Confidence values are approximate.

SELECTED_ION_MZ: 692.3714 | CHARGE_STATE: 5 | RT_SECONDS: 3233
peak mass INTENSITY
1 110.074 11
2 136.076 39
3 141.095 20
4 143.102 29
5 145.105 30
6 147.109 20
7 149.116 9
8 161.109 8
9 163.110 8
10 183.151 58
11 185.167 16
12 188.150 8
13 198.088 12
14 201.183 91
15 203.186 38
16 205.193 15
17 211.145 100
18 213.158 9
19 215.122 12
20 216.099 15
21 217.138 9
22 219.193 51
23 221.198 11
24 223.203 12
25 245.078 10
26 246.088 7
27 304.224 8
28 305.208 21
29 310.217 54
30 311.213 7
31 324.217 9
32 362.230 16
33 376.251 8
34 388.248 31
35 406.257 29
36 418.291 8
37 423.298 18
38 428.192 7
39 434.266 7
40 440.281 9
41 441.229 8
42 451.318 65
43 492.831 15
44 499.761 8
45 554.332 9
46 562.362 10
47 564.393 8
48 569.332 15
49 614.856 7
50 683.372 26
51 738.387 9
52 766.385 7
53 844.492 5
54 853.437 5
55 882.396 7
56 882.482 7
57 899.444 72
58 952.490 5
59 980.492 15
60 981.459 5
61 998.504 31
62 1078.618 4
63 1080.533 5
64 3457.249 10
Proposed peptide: (+304.21)-TYNTDVPLVLMNSFNTDEDTK(+304.21)K(+304.21) (prob. 0.90)
PTMs: an iTRAQ 8-plex tag on the N-terminus, an iTRAQ 8-plex tag on K21 and an iTRAQ 8-plex tag on K22 | Elemental formula: C131[13C]21H245N36[15N]3O49S | Share of listed intensity explained: 26% | Cleavages seen: 7 of 21 | Taxon: Homo sapiens | Order not fixed by the main ion series: T4-D5, P7-D19, T20-K21
Fragment annotation: imm(Y) 136.08, b1+ 406.26, internal PLVL 423.30, y1+ 451.32, y3++ 492.83, b2+ 569.33, b3+ 683.37, b5+ 899.44, b6-H2O+ 980.49, b6+ 998.50

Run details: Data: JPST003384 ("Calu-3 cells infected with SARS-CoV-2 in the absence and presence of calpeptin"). The analysed material came from Homo sapiens. Sample conditions: strain: Calu-3; material: cells. The proteins underwent trypsin digestion. MS used: TripleTOF 5600.